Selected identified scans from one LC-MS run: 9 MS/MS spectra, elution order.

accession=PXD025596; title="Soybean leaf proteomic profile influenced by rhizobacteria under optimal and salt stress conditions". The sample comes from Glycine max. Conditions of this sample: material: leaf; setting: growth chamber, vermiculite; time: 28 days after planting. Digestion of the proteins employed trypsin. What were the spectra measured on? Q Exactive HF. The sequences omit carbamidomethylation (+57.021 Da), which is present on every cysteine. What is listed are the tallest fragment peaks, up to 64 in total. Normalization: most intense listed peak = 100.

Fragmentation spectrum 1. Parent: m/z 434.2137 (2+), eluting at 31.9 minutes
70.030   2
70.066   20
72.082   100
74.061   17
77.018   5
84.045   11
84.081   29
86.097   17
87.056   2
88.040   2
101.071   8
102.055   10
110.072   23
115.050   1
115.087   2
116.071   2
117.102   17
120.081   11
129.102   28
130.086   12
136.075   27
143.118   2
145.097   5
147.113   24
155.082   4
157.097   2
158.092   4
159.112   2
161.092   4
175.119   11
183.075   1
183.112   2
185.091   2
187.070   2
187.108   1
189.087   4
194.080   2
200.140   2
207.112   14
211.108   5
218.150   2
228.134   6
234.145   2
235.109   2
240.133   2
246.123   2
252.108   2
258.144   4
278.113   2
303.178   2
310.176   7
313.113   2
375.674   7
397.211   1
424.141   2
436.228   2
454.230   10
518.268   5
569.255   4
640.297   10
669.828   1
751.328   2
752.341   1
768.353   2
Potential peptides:
1. VQADGSYK (confidence 99%)
Theoretical neutral mass: 866.4134 Da
Error: -0.6 ppm
Intensity explained: 57%
Cleavages seen: 7 of 7
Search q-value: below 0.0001
Fragment ions: 147.11 [y1], 310.18 [y2], 397.21 [y3], 454.23 [y4], 569.26 [y5], 640.30 [y6], 768.35 [y7], 228.13 [b2], 129.10 [y1-H2O], 130.09 [y1-NH3], 751.33 [y7-NH3], 375.67 [y7-H2O(2+)], 211.11 [b2-NH3], 200.14 [a2], 187.07 [internal AD], 72.08 [imm V], 84.05 [imm Q-NH3], 84.08 [imm K-NH3], 88.04 [imm D], 101.07 [imm Q], 136.08 [imm Y]

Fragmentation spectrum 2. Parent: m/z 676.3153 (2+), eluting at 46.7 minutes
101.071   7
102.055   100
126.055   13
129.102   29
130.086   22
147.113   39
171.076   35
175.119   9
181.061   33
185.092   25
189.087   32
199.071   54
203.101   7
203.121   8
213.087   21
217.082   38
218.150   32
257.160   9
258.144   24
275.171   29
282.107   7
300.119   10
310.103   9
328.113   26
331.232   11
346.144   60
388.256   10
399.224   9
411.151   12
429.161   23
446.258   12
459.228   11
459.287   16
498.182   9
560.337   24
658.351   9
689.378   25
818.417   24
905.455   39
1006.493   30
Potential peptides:
1. ESETSEETALQK (confidence 99%)
Theoretical neutral mass: 1350.6151 Da
Error: +0.7 ppm
Intensity explained: 64%
Cleavages seen: 10 of 11
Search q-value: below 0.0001
Fragment ions: 147.11 [y1], 275.17 [y2], 388.26 [y3], 459.29 [y4], 560.34 [y5], 689.38 [y6], 818.42 [y7], 905.46 [y8], 1006.49 [y9], 217.08 [b2], 129.10 [y1-H2O], 130.09 [y1-NH3], 257.16 [y2-H2O], 258.14 [y2-NH3], 199.07 [b2-H2O], 328.11 [b3-H2O], 429.16 [b4-H2O], 102.06 [a1], 189.09 [a2], 101.07 [imm Q]

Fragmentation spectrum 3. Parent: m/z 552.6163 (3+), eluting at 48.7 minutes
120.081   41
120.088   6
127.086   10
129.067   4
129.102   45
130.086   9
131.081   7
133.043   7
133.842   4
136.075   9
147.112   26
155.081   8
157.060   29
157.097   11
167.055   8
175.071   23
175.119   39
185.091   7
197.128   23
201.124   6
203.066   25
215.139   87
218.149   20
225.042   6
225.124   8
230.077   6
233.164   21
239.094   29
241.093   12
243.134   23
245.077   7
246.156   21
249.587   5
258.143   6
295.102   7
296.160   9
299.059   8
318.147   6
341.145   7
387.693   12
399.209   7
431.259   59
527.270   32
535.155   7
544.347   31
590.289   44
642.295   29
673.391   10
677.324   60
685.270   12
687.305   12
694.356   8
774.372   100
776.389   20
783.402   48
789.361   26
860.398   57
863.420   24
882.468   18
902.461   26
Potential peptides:
1. KVGPADGSAVPSGASEAR (confidence 90%)
Theoretical neutral mass: 1654.8275 Da
Error: -0.2 ppm
Intensity explained: 28%
Cleavages seen: 6 of 17
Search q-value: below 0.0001
Fragment ions: 175.12 [y1], 246.16 [y2], 590.29 [y6], 677.32 [y7], 774.37 [y8], 387.69 [y8(2+)], 783.40 [b9], 882.47 [b10], 694.36 [b8-H2O], 258.14 [internal SAV], 341.15 [internal GPAD]
Probably co-isolated: EIAFDQHSR, 2+, precursor 551.77. Ions: 243.13 [b2], 399.21 [y3], 527.27 [y4], 642.30 [y5], 789.36 [y6], 860.40 [y7]

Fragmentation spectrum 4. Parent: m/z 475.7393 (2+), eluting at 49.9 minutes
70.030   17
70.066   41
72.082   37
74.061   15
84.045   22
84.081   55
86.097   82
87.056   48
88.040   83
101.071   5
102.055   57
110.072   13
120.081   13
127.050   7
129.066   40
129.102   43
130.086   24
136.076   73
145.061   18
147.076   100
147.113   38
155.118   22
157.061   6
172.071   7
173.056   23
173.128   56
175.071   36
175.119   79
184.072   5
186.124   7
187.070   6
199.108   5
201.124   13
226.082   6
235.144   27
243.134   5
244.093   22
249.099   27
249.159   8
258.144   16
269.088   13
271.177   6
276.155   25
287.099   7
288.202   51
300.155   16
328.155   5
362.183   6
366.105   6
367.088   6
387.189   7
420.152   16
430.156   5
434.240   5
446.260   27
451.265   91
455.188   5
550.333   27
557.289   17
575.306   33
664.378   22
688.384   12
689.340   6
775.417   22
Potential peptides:
1. DGNNVYLR (confidence 99%)
Theoretical neutral mass: 949.4617 Da
Error: +2.4 ppm
Intensity explained: 41%
Cleavages seen: 6 of 7
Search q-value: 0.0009
Fragment ions: 175.12 [y1], 288.20 [y2], 451.27 [y3], 550.33 [y4], 664.38 [y5], 173.06 [b2], 287.10 [b3], 271.18 [y2-NH3], 434.24 [y3-NH3], 269.09 [b3-H2O], 88.04 [a1], 145.06 [a2], 72.08 [imm V], 86.10 [imm L/I], 87.06 [imm N], 136.08 [imm Y]
Probably co-isolated: SSSIEGIEK, 2+, precursor 475.25. Ions: 147.11 [y1], 175.07 [b2], 276.16 [y2], 446.26 [y4], 575.31 [y5], 688.38 [y6], 775.42 [y7]

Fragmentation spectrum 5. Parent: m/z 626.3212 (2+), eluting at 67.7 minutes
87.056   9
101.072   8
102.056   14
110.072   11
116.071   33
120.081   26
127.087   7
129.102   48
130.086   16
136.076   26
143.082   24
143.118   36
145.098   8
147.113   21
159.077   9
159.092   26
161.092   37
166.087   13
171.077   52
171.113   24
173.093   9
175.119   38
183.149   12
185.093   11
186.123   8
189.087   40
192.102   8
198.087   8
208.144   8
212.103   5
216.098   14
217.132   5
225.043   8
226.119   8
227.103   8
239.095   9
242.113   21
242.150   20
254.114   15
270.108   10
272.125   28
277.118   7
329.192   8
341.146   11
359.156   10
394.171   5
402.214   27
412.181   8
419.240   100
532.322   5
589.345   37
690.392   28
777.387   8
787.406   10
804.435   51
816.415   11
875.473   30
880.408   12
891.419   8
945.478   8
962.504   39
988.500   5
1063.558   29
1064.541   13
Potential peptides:
1. STTSANTGIPFR (confidence 99%)
Theoretical neutral mass: 1250.6255 Da
Error: +1.9 ppm
Intensity explained: 57%
Cleavages seen: 9 of 11
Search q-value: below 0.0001
Fragment ions: 175.12 [y1], 419.24 [y3], 532.32 [y4], 589.35 [y5], 690.39 [y6], 804.44 [y7], 875.47 [y8], 962.50 [y9], 1063.56 [y10], 189.09 [b2], 402.21 [y3-NH3], 787.41 [y7-NH3], 945.48 [y9-NH3], 171.08 [b2-H2O], 272.13 [b3-H2O], 359.16 [b4-H2O], 161.09 [a2], 143.12 [internal GI-CO], 159.08 [internal SA], 171.11 [internal GI], 198.09 [internal NT-H2O], 216.10 [internal NT], 87.06 [imm N], 120.08 [imm F]

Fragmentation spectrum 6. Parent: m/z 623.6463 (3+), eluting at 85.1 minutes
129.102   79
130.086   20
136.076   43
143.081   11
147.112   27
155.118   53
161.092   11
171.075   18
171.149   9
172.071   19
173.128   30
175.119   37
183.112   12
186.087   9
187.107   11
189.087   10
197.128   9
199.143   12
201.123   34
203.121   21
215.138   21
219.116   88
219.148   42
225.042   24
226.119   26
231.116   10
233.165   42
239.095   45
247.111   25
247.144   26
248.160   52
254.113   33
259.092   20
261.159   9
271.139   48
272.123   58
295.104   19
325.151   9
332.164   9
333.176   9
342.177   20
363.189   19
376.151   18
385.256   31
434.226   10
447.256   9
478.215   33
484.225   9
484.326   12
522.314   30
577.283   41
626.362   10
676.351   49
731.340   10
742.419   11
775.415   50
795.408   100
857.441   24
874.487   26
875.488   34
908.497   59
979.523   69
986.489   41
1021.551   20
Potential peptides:
1. M(+15.99)VEAASDKFVVVVDDTK (confidence 99%)
Theoretical neutral mass: 1867.9237 Da
Error: -3.6 ppm
Intensity explained: 36%
Cleavages seen: 11 of 16
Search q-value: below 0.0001
Fragment ions: 147.11 [y1], 248.16 [y2], 363.19 [y3], 478.22 [y4], 577.28 [y5], 676.35 [y6], 775.42 [y7], 874.49 [y8], 1021.55 [y9], 247.11 [b2], 376.15 [b3], 129.10 [y1-H2O], 130.09 [y1-NH3], 183.11 [b2-CH4SO], 219.12 [a2], 254.11 [internal EAA-H2O], 272.12 [internal EAA]

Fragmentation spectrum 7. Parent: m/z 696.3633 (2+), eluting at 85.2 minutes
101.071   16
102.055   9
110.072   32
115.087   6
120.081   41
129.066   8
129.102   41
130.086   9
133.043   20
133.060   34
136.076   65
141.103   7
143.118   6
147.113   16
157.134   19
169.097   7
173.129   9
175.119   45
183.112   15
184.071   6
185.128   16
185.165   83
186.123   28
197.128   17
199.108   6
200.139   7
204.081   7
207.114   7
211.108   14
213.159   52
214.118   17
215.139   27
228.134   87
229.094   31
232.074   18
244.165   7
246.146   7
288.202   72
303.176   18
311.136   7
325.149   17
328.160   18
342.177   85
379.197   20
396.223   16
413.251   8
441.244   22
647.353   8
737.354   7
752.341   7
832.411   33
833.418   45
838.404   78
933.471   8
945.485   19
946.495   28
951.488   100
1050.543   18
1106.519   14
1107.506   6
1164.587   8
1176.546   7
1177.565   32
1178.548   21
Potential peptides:
1. INNVIGTYNDLR (confidence 90%)
Theoretical neutral mass: 1390.7205 Da
Error: -6.1 ppm
Intensity explained: 54%
Cleavages seen: 6 of 11
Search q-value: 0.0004
Fragment ions: 175.12 [y1], 288.20 [y2], 838.40 [y7], 951.49 [y8], 1164.59 [y10], 228.13 [b2], 342.18 [b3], 441.24 [b4], 933.47 [y8-H2O], 211.11 [b2-NH3], 325.15 [b3-NH3], 200.14 [a2], 413.25 [a4], 185.17 [internal VI-CO], 186.12 [internal NV-CO], 213.16 [internal VI], 214.12 [internal NV], 229.09 [internal NN], 328.16 [internal NNV], 136.08 [imm Y]

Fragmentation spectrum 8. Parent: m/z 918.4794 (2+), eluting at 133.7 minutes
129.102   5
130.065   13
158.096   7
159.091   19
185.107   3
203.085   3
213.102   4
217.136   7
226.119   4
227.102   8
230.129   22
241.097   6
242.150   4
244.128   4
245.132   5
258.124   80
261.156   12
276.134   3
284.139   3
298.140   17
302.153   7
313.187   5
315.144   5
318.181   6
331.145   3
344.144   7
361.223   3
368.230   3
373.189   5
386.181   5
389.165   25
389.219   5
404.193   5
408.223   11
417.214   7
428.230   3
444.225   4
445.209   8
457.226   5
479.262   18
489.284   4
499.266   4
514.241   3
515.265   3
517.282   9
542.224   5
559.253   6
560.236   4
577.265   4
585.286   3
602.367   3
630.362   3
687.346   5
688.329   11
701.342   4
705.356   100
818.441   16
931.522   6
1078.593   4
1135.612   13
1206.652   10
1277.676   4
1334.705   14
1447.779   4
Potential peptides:
1. WAMLGAAGFIIPEAFNK (confidence 99%)
Theoretical neutral mass: 1834.9440 Da
Error: +0.1 ppm
Intensity explained: 77%
Cleavages seen: 12 of 16
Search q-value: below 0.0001
Fragment ions: 261.16 [y2], 408.22 [y3], 479.26 [y4], 705.36 [y6], 818.44 [y7], 931.52 [y8], 1078.59 [y9], 1135.61 [y10], 1206.65 [y11], 1334.71 [y13], 258.12 [b2], 389.17 [b3], 701.34 [b7], 129.10 [y1-H2O], 244.13 [y2-NH3], 687.35 [y6-H2O], 688.33 [y6-NH3], 230.13 [a2], 203.09 [internal AM], 217.14 [internal ML-CO], 227.10 [internal PE], 242.15 [internal LGA], 245.13 [internal ML], 276.13 [internal AGF], 298.14 [internal PEA], 302.15 [internal MLG], 313.19 [internal LGAA], 318.18 [internal GFI], 373.19 [internal AMLG], 389.22 [internal AGFI], 445.21 [internal PEAF], 559.25 [internal PEAFN], 159.09 [imm W]

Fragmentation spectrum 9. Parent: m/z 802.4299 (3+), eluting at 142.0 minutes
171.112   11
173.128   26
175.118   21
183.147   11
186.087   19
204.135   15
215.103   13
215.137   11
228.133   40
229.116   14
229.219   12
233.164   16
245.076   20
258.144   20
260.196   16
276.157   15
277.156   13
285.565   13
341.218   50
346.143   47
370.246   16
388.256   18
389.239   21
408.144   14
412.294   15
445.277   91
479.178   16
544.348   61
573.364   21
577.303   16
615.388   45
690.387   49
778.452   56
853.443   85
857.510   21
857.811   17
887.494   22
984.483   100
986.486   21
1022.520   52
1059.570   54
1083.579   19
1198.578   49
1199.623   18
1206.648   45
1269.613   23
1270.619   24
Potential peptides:
1. AGVLVGSGMGGLTVFSDGVQALIEK (confidence 90%)
Theoretical neutral mass: 2404.2672 Da
Error: +0.3 ppm
Intensity explained: 22%
Cleavages seen: 8 of 24
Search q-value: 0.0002
Fragment ions: 276.16 [y2], 389.24 [y3], 573.36 [y5], 857.51 [y8], 1059.57 [y10], 1206.65 [y11], 228.13 [b3], 341.22 [b4], 1199.62 [b14], 258.14 [y2-H2O]